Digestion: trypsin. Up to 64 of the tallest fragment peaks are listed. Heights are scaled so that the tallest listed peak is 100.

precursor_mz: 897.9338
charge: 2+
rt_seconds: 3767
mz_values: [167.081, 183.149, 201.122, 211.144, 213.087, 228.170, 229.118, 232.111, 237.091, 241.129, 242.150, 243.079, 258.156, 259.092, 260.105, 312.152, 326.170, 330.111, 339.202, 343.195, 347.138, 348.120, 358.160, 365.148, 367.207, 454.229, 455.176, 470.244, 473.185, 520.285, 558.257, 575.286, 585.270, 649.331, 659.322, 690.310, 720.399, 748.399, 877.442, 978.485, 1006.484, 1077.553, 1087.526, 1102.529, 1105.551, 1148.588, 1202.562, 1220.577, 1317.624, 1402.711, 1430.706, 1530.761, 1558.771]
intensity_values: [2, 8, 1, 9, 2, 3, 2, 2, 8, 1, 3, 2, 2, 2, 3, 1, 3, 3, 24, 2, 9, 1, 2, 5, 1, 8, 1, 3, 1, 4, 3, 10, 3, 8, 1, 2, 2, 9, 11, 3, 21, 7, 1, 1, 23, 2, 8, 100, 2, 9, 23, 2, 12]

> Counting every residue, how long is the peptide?
15 residues long.

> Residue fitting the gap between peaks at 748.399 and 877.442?
Gap of 129.043 observed, consistent with residue mass 129.043 for glutamate (E).

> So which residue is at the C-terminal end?
Serine, written S.

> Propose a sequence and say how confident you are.
TRYVEVEEVDPLQMS (99%)

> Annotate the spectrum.
183.149 = internal PL-CO; 201.122 = internal VE-CO; 211.144 = internal PL; 213.087 = internal DP; 229.118 = internal VE; 232.111 = internal QM-CO; 237.091 = y2; 241.129 = b2-NH3; 242.150 = internal LQ; 258.156 = b2; 259.092 = internal EE; 260.105 = internal QM; 312.152 = internal VDP; 326.170 = internal DPL; 339.202 = internal PLQ; 347.138 = y3-H2O; 348.120 = y3-NH3; 358.160 = internal EVE; 365.148 = y3; 454.229 = internal DPLQ; 470.244 = internal PLQM; 473.185 = internal EEVD; 520.285 = b4; 558.257 = y5-NH3; 575.286 = y5; 649.331 = b5; 659.322 = b11++; 690.310 = y6; 720.399 = a6; 748.399 = b6; 877.442 = b7; 978.485 = a8; 1006.484 = b8; 1077.553 = a9; 1105.551 = b9; 1202.562 = b10-H2O; 1220.577 = b10; 1317.624 = b11; 1402.711 = a12; 1430.706 = b12; 1558.771 = b13

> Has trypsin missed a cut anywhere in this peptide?
Missed cleavage count: 1; located after R2.

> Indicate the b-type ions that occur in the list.
b2, b4, b5, b6, b7, b8, b9, b10, b11, b12 and b13.

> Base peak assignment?
The peak at m/z 1220.577 is assigned to b10, which represents the first 10 residues (TRYVEVEEVD), charge 1+.

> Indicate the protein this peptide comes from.
cAMP-dependent protein kinase regulatory subunit (SMACR_03233, A0A8S9A2G6), residues 371 to 385.